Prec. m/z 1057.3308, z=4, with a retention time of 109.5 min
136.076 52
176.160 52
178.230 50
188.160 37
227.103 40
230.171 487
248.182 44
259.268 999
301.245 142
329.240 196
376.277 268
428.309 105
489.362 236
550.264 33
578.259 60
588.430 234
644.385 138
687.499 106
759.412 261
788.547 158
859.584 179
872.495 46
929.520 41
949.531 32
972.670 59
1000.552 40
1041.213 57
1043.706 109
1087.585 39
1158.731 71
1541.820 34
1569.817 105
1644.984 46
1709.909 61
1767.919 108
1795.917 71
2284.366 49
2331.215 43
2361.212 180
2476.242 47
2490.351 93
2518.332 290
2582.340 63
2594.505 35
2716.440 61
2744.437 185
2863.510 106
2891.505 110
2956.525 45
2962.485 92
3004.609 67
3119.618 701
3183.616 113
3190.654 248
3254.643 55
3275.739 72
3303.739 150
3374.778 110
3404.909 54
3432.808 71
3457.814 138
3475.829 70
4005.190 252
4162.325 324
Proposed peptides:
1. [TMT6plex]-VVTDDIGASYYRPEM[Oxidation]PNAK[TMT6plex]PEFIDALATVVLK[TMT6plex] (confidence 99%)
PTMs: a TMT 6/10/11-plex tag on the N-terminus, oxidation on M15, a TMT 6/10/11-plex tag on K19 and a TMT 6/10/11-plex tag on K32
Cleavages seen: 21 of 31
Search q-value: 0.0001
Protein match: Coproporphyrin III ferrochelatase (cpfC, P32396)
Location: 275-306
Protein's organism: Bacillus subtilis
Stretches of unproven order: T3-D4, Y10-R12, P13-E14, P16-K19, P20-I23
Peak identities:
m/z 136.08: imm(Y)
m/z 230.17: cleaved tag
m/z 301.25: a1
m/z 329.24: b1
m/z 376.28: y1
m/z 428.31: b2
m/z 489.36: y2
m/z 588.43: y3
m/z 644.39: b4
m/z 687.50: y4
m/z 759.41: b5
m/z 788.55: y5
m/z 859.58: y6
m/z 872.50: b6
m/z 929.52: b7
m/z 972.67: y7
m/z 1000.55: b8
m/z 1043.71: y8
m/z 1087.59: b9
m/z 1158.73: y9
m/z 1541.82: a12
m/z 1569.82: b12
m/z 1644.98: y13
m/z 1767.92: a14
m/z 1795.92: b14
m/z 2284.37: y17
m/z 2518.33: b19-CH4SO
m/z 2582.34: b19
m/z 2744.44: b21-CH4SO
m/z 2891.51: b22-CH4SO
m/z 3004.61: b23-CH4SO
m/z 3119.62: b24-CH4SO
m/z 3183.62: b24
m/z 3190.65: b25-CH4SO
m/z 3254.64: b25
m/z 3303.74: b26-CH4SO
m/z 3374.78: b27-CH4SO
m/z 3475.83: b28-CH4SO

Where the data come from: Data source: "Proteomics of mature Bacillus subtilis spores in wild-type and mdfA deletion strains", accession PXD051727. organism=Bacillus subtilis PY79. Sample details: strain: PY79; material: mature spores; extract: high pH reversed-phase peptide fraction; fraction: 6. Proteolysis was carried out with trypsin. Acquisition was done on Orbitrap Fusion.